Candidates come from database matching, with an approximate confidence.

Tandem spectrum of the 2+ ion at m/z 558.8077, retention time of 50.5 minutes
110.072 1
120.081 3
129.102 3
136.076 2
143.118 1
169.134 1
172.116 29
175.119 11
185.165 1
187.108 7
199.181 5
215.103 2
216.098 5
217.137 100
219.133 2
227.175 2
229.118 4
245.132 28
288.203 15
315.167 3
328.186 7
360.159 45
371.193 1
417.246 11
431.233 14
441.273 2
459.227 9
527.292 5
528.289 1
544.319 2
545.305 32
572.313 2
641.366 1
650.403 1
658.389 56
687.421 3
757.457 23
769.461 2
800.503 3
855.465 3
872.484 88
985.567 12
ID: MLDVLQELR, 0.99
Mods: none
Calculated mass: 1115.6009 Da
Matched intensity: 88%
Source protein: DNA repair protein RAD51 homolog 4 (RAD51D, O75771)
Location: 178-186
Neutral mass: 1115.601 Da
Order taken from the database: none
Fragment assignments: 175.119 [y1], 187.108 [internal DV-CO], 215.103 [internal DV], 217.137 [a2], 229.118 [internal LD], 245.132 [b2], 288.203 [y2], 328.186 [internal LDV], 360.159 [b3], 371.193 [internal LQE], 417.246 [y3], 431.233 [a4], 441.273 [internal LDVL], 459.227 [b4], 527.292 [y4-H2O], 544.319 [a5], 545.305 [y4], 572.313 [b5], 641.366 [y5-NH3], 658.389 [y5], 757.457 [y6], 855.465 [y7-NH3], 872.484 [y7], 985.567 [y8]

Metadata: Source organism: Homo sapiens. Dissociation method: HCD.